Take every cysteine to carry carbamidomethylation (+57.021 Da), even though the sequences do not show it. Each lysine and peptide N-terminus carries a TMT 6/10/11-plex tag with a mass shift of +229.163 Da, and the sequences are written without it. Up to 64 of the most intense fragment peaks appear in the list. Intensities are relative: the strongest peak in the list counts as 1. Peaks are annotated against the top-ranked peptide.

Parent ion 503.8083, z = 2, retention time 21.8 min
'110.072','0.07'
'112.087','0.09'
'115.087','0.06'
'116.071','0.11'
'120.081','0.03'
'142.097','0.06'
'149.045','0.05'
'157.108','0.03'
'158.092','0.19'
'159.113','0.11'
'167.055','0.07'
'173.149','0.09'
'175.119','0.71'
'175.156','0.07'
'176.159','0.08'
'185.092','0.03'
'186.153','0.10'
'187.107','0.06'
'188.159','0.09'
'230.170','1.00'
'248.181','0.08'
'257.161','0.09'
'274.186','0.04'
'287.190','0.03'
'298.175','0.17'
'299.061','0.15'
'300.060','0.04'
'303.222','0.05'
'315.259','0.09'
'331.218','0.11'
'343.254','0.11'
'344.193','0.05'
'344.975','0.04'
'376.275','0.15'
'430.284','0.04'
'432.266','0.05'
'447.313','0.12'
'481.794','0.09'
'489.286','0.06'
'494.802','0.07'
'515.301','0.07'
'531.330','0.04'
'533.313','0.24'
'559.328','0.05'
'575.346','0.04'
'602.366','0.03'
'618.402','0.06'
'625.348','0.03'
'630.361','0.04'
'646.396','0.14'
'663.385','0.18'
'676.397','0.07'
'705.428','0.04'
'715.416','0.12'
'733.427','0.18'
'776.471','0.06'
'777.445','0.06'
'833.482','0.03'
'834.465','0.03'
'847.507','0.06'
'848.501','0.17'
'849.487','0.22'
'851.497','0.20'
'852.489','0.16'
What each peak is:
mz,ion
175.119,y1
274.186,y2
575.346,y5
676.397,y6
331.218,b1
432.266,b2
533.313,b3
646.396,b4
733.427,b5
157.108,y1-H2O
158.092,y1-NH3
257.161,y2-NH3
344.193,y3-NH3
515.301,b3-H2O
715.416,b5-H2O
303.222,a1
618.402,a4
494.802,parent-H2O^2+
112.087,immonium R-NH3
230.170,tag ion
Possible identities: {"TTTLSVR": "99%"}
Modified residues: only the fixed ones; Formula: C40[13C]4H80N11[15N]O14; Theoretical neutral mass: 1005.6021 Da; Share of listed intensity explained: 48%; Bond coverage: 6 of 6; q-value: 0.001; Protein match: Collagen alpha-1(XII) chain (COL12A1, Q99715); Position in protein: 386-392; Precursor neutral mass: 1005.602 Da; Specificity: one end was not made by the enzyme

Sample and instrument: Sample origin: Homo sapiens. Conditions of this sample: run type: fraction series; material: corneal stroma tissue (surgical lenticule); clinical group: myopia; tmt channels: low myopia (3 pools) and high myopia (3 pools); fraction: fraction 8. Digested with trypsin. Acquired on Q Exactive with HCD.